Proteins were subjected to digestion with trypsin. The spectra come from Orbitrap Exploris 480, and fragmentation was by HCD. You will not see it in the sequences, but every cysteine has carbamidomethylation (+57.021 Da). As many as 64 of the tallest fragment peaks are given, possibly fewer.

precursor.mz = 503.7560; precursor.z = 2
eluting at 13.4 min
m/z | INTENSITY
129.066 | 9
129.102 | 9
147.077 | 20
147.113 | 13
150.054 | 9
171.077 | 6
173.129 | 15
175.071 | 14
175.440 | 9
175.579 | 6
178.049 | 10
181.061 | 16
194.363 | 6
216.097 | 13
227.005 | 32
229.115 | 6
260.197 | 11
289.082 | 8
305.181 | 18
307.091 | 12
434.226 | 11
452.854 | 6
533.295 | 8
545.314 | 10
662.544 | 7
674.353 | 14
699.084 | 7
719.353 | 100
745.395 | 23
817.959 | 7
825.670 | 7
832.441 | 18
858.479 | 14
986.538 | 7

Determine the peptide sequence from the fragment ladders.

Precursor m/z = 503.7560, charge = 2+, neutral mass = 1005.497 Da.

y series from the C-terminal end, starting value H2O + H+ (19.018):
y1 147.113: +128.095 = K
y3 305.181: +158.068 = a gap consistent with A + S, or G + T
y4 434.226: +129.045 = E
y5 533.295: +99.069 = V
y7 719.353: +186.058 = a gap consistent with A + D, or E + G
y8 832.441: +113.088 = L/I
Gap from the last y ion to MH+: 174.06 = maybe S + S

What the steps support is [gap 174.06]L[gap 186.058]VE[gap 158.068]K; they leave the rest open. Any L could be I.

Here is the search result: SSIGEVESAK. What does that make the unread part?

The gap of 174.06 is SS, calculated 174.064.
The gap of 186.058 is GE, calculated 186.064.
The gap of 158.068 is SA, calculated 158.069.
The whole peptide comes to 1005.498 Da, against 1005.497 measured.

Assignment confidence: near certain
Matched peaks: 147.113 y1, 305.181 y3, 434.226 y4, 533.295 y5, 719.353 y7, 832.441 y8, 175.071 b2, 129.102 y1-H2O, 147.077 a2